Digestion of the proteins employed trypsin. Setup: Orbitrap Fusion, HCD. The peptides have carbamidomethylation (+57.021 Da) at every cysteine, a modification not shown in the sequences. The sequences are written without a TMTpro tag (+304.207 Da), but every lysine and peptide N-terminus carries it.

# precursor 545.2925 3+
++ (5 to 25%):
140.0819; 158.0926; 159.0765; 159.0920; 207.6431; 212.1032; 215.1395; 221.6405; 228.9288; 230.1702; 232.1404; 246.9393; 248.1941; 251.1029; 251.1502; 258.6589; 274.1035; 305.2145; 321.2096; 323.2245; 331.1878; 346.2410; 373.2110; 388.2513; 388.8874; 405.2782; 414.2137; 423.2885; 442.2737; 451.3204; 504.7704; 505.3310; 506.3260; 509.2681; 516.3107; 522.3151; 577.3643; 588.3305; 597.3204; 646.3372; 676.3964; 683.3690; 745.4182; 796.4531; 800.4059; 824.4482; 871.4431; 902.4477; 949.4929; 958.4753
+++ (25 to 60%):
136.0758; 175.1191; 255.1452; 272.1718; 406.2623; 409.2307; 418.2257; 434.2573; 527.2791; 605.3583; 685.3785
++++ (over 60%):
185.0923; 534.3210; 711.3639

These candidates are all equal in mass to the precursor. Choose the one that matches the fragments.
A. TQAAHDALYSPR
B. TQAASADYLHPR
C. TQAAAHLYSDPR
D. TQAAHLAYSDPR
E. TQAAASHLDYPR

The peptide is TQAASADYLHPR (B). b and y ions matched to peaks: 7 for A, 13 for B, 7 for C, 7 for D and 8 for E.

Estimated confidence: almost certain
Annotation: immonium Y at 136.0758 | y1-NH3 at 158.0926 | AS internal at 159.0765 | y1 at 175.1191 | LH internal at 251.1502 | y2-NH3 at 255.1452 | y2 at 272.1718 | SAD internal at 274.1035 | whole tag at 305.2145 | b1 at 406.2623 | y3 at 409.2307 | YLH internal at 414.2137 | a2 at 506.3260 | b2-H2O at 516.3107 | y4 at 522.3151 | b2 at 534.3210 | a3 at 577.3643 | b3-NH3 at 588.3305 | b3 at 605.3583 | b4 at 676.3964 | y5 at 685.3785 | b5-H2O at 745.4182 | y6 at 800.4059 | y7 at 871.4431 | b7 at 949.4929 | y8 at 958.4753